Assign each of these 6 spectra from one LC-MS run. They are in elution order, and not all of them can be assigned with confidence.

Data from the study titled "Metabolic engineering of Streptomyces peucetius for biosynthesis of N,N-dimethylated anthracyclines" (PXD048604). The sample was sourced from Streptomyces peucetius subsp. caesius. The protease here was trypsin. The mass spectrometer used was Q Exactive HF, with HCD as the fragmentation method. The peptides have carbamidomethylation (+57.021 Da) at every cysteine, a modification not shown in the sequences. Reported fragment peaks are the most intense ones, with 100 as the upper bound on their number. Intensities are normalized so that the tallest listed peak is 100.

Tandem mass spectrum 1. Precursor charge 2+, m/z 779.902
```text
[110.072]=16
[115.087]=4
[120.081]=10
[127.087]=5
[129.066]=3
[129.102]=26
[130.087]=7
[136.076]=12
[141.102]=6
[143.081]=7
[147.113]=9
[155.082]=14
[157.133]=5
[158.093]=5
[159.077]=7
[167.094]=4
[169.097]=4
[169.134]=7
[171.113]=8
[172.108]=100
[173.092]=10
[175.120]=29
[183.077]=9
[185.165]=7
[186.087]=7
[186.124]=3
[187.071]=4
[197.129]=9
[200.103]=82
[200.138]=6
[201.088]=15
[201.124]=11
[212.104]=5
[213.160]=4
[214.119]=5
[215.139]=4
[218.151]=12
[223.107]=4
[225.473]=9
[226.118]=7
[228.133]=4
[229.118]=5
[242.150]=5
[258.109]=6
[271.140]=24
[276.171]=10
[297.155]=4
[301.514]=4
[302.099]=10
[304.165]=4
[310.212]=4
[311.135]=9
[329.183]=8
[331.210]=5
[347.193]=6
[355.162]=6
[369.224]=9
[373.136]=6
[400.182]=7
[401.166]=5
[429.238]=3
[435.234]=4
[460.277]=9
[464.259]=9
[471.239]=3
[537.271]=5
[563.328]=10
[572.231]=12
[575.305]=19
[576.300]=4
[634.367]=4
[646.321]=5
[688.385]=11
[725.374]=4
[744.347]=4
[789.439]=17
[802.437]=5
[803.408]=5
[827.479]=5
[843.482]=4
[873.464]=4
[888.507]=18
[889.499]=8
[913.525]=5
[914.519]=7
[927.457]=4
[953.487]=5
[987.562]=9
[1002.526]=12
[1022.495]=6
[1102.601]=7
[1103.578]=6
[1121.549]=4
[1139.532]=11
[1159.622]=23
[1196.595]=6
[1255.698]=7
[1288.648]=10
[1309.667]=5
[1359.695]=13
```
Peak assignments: none made
Candidates, best first: not identified

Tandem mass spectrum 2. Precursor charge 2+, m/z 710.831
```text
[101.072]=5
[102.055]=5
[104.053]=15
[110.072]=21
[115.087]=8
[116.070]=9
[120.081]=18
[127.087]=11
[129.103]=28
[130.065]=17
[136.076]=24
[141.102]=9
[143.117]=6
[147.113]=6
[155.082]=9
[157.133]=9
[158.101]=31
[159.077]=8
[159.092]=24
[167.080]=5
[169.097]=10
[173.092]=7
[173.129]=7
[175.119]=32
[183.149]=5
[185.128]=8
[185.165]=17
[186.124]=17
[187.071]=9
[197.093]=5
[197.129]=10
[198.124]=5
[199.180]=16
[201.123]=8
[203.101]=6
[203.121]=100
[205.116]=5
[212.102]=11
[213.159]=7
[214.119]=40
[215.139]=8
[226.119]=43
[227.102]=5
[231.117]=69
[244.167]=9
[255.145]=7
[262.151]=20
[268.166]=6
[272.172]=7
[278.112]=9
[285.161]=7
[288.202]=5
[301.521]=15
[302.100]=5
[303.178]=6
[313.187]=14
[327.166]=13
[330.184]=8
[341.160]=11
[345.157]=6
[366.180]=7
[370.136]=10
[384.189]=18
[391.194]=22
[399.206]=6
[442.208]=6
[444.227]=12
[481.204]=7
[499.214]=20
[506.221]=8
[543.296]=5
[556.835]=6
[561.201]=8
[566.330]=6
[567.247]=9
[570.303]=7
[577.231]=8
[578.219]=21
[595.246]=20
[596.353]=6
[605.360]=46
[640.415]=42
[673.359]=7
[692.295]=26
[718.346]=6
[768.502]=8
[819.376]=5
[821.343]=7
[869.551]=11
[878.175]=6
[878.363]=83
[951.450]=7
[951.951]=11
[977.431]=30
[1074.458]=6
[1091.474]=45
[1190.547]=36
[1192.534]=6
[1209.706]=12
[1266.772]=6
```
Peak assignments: none made
Candidates, best first: unassigned

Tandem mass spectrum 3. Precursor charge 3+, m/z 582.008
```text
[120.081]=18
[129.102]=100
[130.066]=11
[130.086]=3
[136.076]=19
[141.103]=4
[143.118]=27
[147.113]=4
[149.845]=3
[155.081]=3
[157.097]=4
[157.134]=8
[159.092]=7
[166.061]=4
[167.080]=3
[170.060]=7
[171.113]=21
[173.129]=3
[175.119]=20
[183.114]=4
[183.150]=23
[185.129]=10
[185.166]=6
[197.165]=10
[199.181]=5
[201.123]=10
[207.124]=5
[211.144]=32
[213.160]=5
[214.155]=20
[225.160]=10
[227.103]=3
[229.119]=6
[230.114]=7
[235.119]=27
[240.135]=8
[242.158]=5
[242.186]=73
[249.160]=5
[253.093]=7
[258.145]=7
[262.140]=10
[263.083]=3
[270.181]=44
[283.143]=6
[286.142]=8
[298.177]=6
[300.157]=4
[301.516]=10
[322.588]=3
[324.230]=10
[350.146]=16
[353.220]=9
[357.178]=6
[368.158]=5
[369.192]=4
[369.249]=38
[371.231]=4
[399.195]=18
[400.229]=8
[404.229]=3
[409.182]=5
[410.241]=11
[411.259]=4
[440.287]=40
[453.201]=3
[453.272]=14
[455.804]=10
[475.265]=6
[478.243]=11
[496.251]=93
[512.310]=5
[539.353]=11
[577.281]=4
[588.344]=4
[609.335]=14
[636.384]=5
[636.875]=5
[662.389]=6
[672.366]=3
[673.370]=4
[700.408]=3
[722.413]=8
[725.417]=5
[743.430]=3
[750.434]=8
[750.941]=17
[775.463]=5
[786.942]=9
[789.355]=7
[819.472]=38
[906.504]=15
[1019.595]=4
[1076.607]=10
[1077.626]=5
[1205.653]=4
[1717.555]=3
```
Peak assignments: none made
Candidates, best first: unknown

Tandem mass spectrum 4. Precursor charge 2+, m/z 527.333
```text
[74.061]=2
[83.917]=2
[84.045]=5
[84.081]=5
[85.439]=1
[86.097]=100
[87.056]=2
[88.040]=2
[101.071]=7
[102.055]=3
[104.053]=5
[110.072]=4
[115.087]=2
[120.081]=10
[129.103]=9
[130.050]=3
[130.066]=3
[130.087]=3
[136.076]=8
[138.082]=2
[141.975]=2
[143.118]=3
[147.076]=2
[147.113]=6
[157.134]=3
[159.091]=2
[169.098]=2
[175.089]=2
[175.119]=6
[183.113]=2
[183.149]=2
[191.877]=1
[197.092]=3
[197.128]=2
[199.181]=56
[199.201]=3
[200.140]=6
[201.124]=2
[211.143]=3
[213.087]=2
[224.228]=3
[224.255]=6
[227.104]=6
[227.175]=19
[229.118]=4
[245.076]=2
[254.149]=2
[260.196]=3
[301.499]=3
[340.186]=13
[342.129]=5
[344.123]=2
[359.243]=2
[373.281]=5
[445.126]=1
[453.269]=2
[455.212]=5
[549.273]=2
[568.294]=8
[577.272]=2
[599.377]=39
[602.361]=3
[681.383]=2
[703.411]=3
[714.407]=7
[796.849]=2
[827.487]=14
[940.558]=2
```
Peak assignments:
  147.113 y1
  260.196 y2
  373.281 y3
  599.377 y5
  714.407 y6
  827.487 y7
  227.175 b2
  681.383 b6
  129.103 y1-18
  130.087 y1-17
  199.181 a2
  201.124 LD-28 internal
  213.087 DP internal
  227.104 PE internal
  229.118 LD internal
  340.186 PEL internal
  342.129 DPE internal
  453.269 PELL internal
  455.212 LDPE internal
  84.045 Imm-E-18
  84.081 Imm-K-17
  86.097 Imm-L/I
  88.040 Imm-D
  102.055 Imm-E
Candidates, best first:
* LLLDPELLK	highly likely
Elemental formula: C50H88N10O14
Theoretical neutral mass: 1052.6481 Da
Share of listed intensity explained: 70%
Cleavages seen: 6 of 8
Stretches of unproven order: P5-E6

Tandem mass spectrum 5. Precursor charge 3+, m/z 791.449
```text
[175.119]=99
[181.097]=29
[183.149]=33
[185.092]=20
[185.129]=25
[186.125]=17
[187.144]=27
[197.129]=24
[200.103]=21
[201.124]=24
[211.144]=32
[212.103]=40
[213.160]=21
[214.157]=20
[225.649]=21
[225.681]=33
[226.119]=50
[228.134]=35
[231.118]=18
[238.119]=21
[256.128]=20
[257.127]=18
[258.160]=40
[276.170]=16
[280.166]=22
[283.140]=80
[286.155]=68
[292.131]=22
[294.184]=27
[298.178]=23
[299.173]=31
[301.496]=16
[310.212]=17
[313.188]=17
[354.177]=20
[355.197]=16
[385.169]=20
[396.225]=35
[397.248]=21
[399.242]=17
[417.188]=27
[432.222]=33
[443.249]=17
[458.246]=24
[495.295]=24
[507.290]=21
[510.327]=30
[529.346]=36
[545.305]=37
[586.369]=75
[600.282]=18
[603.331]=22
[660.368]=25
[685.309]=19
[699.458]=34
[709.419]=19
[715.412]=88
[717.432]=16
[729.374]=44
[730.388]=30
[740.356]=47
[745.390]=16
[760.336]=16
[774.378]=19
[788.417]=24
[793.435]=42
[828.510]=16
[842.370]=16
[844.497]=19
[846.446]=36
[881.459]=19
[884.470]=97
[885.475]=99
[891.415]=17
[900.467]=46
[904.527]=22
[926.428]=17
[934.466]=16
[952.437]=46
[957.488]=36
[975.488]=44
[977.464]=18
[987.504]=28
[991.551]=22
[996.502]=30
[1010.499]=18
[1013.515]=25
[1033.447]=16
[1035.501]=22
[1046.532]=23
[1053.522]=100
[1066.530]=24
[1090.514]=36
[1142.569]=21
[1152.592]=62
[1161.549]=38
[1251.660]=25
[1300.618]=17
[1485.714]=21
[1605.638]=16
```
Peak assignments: none made
Candidates, best first: unknown

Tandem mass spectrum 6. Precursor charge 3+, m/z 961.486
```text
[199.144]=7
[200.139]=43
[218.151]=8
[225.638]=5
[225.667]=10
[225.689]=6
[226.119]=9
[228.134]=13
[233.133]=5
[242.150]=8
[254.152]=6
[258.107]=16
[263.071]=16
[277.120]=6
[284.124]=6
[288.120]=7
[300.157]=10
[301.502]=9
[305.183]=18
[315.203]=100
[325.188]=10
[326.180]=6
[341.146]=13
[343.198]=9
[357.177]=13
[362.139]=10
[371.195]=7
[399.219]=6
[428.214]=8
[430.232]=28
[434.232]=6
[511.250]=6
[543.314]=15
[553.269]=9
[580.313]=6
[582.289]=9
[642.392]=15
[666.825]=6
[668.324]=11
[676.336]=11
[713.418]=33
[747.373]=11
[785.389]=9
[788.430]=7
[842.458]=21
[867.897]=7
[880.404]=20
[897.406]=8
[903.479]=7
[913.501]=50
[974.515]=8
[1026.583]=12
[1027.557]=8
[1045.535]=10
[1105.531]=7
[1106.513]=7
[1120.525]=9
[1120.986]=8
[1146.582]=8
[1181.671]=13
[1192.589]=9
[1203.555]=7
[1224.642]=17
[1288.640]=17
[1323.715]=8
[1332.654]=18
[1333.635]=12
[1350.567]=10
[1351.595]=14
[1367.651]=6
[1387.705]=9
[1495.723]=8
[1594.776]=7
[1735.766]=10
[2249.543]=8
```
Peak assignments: none made
Candidates, best first: unidentified